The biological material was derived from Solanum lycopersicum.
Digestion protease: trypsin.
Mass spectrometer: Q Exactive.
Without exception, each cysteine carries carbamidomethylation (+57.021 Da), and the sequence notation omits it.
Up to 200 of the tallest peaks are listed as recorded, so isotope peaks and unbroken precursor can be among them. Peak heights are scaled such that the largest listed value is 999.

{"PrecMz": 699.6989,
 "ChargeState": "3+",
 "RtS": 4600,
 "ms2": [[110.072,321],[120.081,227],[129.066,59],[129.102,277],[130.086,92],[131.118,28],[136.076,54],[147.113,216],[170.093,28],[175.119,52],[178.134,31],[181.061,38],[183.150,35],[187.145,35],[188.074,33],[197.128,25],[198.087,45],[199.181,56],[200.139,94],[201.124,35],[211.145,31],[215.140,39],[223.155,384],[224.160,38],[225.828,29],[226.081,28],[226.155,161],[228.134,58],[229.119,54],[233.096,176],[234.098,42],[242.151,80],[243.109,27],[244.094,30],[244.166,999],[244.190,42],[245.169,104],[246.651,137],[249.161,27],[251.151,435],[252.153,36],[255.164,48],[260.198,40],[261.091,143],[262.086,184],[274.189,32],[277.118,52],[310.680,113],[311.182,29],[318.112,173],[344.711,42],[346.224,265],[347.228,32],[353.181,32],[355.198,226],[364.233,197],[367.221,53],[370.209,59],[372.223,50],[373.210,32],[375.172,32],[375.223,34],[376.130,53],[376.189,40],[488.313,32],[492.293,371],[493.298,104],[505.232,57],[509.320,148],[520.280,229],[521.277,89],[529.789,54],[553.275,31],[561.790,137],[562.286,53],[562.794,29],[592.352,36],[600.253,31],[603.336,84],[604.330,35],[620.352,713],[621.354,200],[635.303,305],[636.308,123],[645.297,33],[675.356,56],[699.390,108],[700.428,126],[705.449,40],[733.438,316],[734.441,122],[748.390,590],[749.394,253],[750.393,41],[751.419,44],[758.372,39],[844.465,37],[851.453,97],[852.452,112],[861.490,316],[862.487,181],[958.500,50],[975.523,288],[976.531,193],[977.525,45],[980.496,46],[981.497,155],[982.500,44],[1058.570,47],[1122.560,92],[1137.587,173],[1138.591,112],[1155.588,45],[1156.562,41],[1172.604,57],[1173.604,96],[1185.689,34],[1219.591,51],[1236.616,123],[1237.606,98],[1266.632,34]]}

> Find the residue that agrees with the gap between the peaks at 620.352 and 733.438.
It works out to 113.086, which fits leucine or isoleucine (L/I) (residue mass 113.084).

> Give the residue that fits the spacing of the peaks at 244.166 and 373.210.
The residue matching the gap of 129.044 is glutamate (E), residue mass 129.043.

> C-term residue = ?
Lysine, K.

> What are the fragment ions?
ion	m/z
y2	244.166
b5	620.352
y6	748.390
b2	251.151
a2	223.155
b4	492.293
imm(H)	110.072
b7	861.490
b6	733.438
y5	635.303
b8	975.523
y1-H2O	129.102
b3-H2O	346.224
y6+i	749.394
y4	520.280
imm(F)	120.081
y3-H2O	355.198
y1	147.113
b5+i	621.354
b3	364.233
b8+i	976.531
int. NM(ox)	262.086
b7+i	862.487
y2-H2O	226.155
b9²⁺	561.790
b4²⁺	246.651
b10	1236.616
y5+i	636.308
b6+i	734.441
b5²⁺	310.680
y2+i	245.169
b4+i	493.298
int. NI-CO	200.139
y1-NH3	130.086
b9	1122.560
int. LQ	242.151
int. LQQ	370.209
int. NI	228.134
int. IDFE	505.232
b11²⁺	675.356
int. ID	229.119
b6²⁺	367.221
int. NM(ox)N	376.130
int. FE	277.118
b10-NH3	1219.591
b8-NH3	958.500
b9-CH4SO	1058.570
y6+2i	750.393
int. IDF	376.189
a2+i	224.160
b7-NH3	844.465
b2+i	252.153
int. ID-CO	201.124
y3	373.210
b3-H2O+i	347.228
int. M(ox)NI	375.172
b9-NH3²⁺	553.275
b5²⁺+i	311.182
int. QN	243.109

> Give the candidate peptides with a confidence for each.
* HILQQLQNM(ox)NIIDFEPK, probability 99%
Likely also present: MEGVETFDIDLK (2+), giving y2 260.198, b2 261.091, b3 318.112, y3 375.223, y5 603.336, y7 851.453, y8 980.496